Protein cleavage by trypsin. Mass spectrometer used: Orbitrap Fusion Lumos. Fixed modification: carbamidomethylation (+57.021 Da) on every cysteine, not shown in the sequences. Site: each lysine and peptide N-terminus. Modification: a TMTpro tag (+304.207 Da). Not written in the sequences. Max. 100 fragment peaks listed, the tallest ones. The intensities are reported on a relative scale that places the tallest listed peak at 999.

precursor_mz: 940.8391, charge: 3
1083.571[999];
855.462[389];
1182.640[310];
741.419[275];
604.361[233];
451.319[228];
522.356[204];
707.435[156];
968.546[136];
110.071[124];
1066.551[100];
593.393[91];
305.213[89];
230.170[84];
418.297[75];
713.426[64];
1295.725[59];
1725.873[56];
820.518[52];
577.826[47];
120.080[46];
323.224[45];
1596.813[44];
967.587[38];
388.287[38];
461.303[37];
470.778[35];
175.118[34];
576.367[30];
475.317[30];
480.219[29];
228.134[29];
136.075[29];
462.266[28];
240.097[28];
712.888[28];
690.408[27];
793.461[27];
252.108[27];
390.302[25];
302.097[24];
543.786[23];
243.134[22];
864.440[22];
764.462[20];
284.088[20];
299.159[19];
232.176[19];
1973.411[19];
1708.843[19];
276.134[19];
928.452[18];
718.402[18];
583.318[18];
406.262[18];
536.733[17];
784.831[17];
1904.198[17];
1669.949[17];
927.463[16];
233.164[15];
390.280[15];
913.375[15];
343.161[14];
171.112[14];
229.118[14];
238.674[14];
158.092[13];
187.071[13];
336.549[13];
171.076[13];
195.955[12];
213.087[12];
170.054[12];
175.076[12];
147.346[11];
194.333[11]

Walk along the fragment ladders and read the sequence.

The precursor has m/z 940.8391 and charge 3+, which gives a neutral mass of 2819.495 Da.

Here is the y series, read from the C-terminus and starting from water plus a proton (19.018):
y1 451.319: +432.301 = K(+304.21)
y2 522.356: +71.037 = A
y3 593.393: +71.037 = A
y4 707.435: +114.042 = N
y5 820.518: +113.083 = L/I
y6 967.587: +147.069 = F
From the last y ion to the whole peptide (MH+): 1852.92 = a gap that this step does not resolve

b series, read from the N-terminus, beginning at a proton (1.007):
b1 418.297: +417.290 = L/I with the terminal +304.21
b2 475.317: +57.020 = G
b3 604.361: +129.044 = E
b4 741.419: +137.058 = H
b5 855.462: +114.043 = N
b6 968.546: +113.084 = L/I
b7 1083.571: +115.025 = D
b8 1182.640: +99.069 = V
b9 1295.725: +113.085 = L/I
b 1596.813: +301.088 = a gap (could be D + W, in either order)

Given the precursor mass, the b ion at 1596.813 and the y ion at 967.587 break bonds that are 257.11 apart: a gap (could be A + W, or E + Q, in either order)

Result: LGEHNLDVL<301.088><257.11>FLNAAK, incomplete where a mass is shown. Leu and Ile weigh the same, so both are written L.

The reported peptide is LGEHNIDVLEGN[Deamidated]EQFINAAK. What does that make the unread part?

Gap 301.088 -> EGN[Deamidated] (301.091)
Gap 257.11 -> EQ (257.101)
Peptide mass: 2819.495 Da (calculated).

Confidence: 98%
Peaks accounted for: 451.319 (y(1)), 522.356 (y(2)), 593.393 (y(3)), 707.435 (y(4)), 820.518 (y(5)), 967.587 (y(6)), 418.297 (b(1)), 475.317 (b(2)), 604.361 (b(3)), 741.419 (b(4)), 855.462 (b(5)), 968.546 (b(6)), 1083.571 (b(7)), 1182.640 (b(8)), 1295.725 (b(9)), 712.888 (b(10)(2+)), 1596.813 (b(12)), 927.463 (b(14)(2+)), 690.408 (y(4)-NH3), 1066.551 (b(7)-NH3), 1708.843 (b(13)-NH3), 390.302 (a(1)), 576.367 (a(3)), 713.426 (a(4)), 187.071 (internal GE), 228.134 (internal NI), 229.118 (internal ID), 243.134 (internal LE), 252.108 (internal HN), 276.134 (internal QF), 284.088 (internal EGN[Deamidated]-H2O), 302.097 (internal EGN[Deamidated]), 343.161 (internal NID), 480.219 (internal HNID), 110.071 (H immonium), 120.080 (F immonium), 305.213 (cleaved tag)